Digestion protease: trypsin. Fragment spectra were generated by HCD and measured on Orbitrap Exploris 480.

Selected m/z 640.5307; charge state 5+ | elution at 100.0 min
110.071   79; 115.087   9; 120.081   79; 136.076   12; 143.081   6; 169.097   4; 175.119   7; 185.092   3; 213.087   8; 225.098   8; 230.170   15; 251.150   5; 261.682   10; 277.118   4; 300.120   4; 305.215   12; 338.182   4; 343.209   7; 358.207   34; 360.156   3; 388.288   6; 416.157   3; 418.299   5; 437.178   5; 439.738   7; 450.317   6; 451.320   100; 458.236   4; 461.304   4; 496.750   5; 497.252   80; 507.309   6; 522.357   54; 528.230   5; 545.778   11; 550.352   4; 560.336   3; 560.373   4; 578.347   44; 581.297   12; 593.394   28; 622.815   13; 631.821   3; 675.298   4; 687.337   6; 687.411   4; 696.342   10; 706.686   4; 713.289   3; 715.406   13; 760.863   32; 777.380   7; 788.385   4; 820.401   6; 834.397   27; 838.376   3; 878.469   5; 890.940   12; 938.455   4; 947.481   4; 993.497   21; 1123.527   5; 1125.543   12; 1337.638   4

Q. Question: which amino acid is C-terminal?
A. K (lysine).

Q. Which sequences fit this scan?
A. (tmtpro)-TTAHYDPATEEFIIHSPDFEAAK(tmtpro), probability 0.99

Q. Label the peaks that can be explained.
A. {"imm(H)": 110.071, "AA-CO internal": 115.087, "imm(F)": 120.081, "imm(Y)": 136.076, "AA internal": 143.081, "PA internal": 169.097, "SP internal": 185.092, "DP internal": 213.087, "HS internal": 225.098, "IH internal": 251.150, "y2^2": 261.682, "EF internal": 277.118, "SPD internal": 300.120, "intact tag": 305.215, "IHS internal": 338.182, "b4^2": 358.207, "PDF internal": 360.156, "HYD internal": 416.157, "HSPD internal": 437.178, "b5^2": 439.738, "y1": 451.320, "b6^2": 497.252, "b2": 507.309, "y2": 522.357, "PATEE internal": 528.230, "b7^2": 545.778, "a3": 550.352, "b3-H2O": 560.336, "b3": 578.347, "b8^2": 581.297, "y3": 593.394, "b9-H2O^2": 622.815, "b9^2": 631.821, "PATEEF internal": 675.298, "b10-H2O^2": 687.337, "a4": 687.411, "b10^2": 696.342, "b16^3": 706.686, "b4": 715.406, "b11^2": 760.863, "b18^3": 777.380, "b12^2": 834.397, "b5": 878.469, "b13^2": 890.940, "b14^2": 947.481, "b6": 993.497}

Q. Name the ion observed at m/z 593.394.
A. What appears at m/z 593.394 is y3, namely the last 3 residues (AAK), charge 1+.

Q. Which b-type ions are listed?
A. b2, b3, b4, b5, b6, b7, b8, b9, b10, b11, b12, b13, b14, b16 and b18.